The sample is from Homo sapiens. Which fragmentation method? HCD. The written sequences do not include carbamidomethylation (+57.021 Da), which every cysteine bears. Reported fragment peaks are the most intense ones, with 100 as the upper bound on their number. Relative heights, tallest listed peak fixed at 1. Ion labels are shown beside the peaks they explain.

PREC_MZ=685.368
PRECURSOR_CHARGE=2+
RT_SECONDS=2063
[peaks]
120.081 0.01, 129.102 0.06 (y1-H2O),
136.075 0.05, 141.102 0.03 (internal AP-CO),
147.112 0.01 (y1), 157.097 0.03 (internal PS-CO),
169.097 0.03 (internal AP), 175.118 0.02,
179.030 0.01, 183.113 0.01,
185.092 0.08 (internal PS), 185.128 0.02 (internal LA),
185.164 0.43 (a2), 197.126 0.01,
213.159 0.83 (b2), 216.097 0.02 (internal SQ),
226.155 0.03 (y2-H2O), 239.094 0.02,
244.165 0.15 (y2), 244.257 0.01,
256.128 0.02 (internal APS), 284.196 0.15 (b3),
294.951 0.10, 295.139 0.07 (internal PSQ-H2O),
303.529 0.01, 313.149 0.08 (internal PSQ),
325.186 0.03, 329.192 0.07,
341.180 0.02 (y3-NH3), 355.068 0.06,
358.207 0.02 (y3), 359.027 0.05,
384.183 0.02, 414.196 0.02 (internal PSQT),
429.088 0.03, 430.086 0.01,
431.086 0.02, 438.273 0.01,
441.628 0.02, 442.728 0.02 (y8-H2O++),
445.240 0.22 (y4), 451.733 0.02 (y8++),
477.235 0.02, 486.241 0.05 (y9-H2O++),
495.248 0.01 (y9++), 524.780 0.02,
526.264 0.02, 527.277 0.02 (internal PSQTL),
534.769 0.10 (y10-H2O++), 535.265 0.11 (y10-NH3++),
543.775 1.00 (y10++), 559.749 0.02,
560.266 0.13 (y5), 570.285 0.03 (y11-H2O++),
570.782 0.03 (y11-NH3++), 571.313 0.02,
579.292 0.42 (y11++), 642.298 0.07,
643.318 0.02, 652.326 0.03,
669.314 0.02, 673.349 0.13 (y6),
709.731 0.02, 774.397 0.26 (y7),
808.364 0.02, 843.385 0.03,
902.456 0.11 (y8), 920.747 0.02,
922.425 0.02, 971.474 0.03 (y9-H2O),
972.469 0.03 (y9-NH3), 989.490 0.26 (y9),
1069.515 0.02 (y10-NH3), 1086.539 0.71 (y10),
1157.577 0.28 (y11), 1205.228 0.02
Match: VLAPSQTLDSNPK [99%]
Formula: C59H100N16O21
Calculated monoisotopic mass: 1368.7249 Da
Intensity explained: 87%
Protein match: Protein TESPA1 (TESPA1, A2RU30)
Residues: 375-387
Species: Homo sapiens
Measured neutral mass: 1368.721 Da
Order not shown by the fragments: V1-L2